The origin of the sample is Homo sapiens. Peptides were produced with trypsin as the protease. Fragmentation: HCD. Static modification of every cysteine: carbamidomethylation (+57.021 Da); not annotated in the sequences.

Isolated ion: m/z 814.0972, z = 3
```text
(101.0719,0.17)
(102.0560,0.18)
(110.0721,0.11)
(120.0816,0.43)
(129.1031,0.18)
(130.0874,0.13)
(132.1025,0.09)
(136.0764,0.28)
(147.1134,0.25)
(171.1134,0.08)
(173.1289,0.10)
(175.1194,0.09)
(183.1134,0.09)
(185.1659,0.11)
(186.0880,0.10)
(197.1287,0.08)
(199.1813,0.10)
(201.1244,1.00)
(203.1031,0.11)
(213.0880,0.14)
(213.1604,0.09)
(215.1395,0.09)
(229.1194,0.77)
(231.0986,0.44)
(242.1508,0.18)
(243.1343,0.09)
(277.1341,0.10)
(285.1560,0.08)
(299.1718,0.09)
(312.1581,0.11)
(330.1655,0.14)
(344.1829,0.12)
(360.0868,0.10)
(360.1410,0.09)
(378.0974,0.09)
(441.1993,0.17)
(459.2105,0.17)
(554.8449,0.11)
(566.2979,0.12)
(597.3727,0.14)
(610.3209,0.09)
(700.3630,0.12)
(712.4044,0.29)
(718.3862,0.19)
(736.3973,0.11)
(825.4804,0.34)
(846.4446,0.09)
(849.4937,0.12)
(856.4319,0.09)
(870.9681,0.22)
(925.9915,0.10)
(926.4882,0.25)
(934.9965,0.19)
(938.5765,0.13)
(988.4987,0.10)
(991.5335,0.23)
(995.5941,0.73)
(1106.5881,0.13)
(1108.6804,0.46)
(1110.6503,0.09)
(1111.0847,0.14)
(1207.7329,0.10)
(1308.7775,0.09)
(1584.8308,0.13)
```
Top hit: VETELQ[Deamidated]GVCDTVLGLLDSHLIK
Probability: 99%
Other contenders: none in contention
Cleavages seen: 13 of 21; From protein: 14-3-3 protein sigma (SFN, P31947); Position in protein: 88-109; Organism: Homo sapiens; Order taken from the database: V1-E2, Q6-D10, S18-I21
Annotation:
mz,ion
201.1244,a2+
229.1194,b2+
995.5941,y9+
1108.6804,y10+
231.0986,int. ET
825.4804,y7+
712.4044,y6+
147.1134,y1+
926.4882,y17-NH3++
991.5335,y18++
934.9965,y17++
129.1031,y1-H2O+
102.0560,imm. E
441.1993,b4-H2O+
459.2105,b4+
597.3727,y5+
213.0880,int. ET-H2O
330.1655,b3+
130.0874,y1-NH3+
938.5765,y8+
1106.5881,y20++
344.1829,int. TEL
203.1031,int. ET-CO
312.1581,b3-H2O+
110.0721,imm. H
185.1659,int. VL-CO
554.8449,y10++
925.9915,y17-H2O++
1207.7329,y11+
213.1604,int. VL
243.1343,int. EL
360.1410,int. ETE
215.1395,int. EL-CO
1308.7775,y12+
171.1134,int. LG